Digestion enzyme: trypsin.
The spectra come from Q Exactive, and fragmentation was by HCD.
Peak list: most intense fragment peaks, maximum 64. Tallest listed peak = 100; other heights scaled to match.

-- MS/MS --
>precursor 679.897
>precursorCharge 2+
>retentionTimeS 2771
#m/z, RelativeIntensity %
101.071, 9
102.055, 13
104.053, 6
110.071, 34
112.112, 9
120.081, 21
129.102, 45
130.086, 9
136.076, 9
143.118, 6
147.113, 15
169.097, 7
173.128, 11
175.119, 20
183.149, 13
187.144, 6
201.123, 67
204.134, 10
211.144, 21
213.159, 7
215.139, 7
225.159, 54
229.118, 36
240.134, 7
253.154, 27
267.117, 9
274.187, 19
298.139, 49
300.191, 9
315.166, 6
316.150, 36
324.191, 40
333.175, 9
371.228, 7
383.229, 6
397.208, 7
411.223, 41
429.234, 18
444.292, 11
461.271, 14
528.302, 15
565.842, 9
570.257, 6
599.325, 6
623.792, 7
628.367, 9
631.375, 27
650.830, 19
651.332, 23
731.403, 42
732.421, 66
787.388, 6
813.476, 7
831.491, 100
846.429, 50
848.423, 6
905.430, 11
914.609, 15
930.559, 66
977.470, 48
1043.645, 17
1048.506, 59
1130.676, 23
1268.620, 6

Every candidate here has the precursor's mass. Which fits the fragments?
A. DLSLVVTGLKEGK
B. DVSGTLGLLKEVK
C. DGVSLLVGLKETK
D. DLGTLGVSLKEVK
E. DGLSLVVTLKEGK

A (DLSLVVTGLKEGK). Count the b and y ions that match: 15 for A, 1 for B, 1 for C, 4 for D and 4 for E.

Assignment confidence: 0.99
Matched peaks: {"102.055": "Imm-E", "129.102": "y1-H2O", "130.086": "y1-NH3", "147.113": "y1", "201.123": "a2", "204.134": "y2", "213.159": "internal LV", "229.118": "b2", "298.139": "b3-H2O", "300.191": "internal SLV", "315.166": "y3-H2O", "316.150": "b3", "333.175": "y3", "371.228": "internal LKE", "411.223": "b4-H2O", "429.234": "b4", "461.271": "y4", "528.302": "b5", "565.842": "y11²⁺", "631.375": "y6", "732.421": "y7", "813.476": "y8-H2O", "831.491": "y8", "930.559": "y9", "1043.645": "y10", "1130.676": "y11"}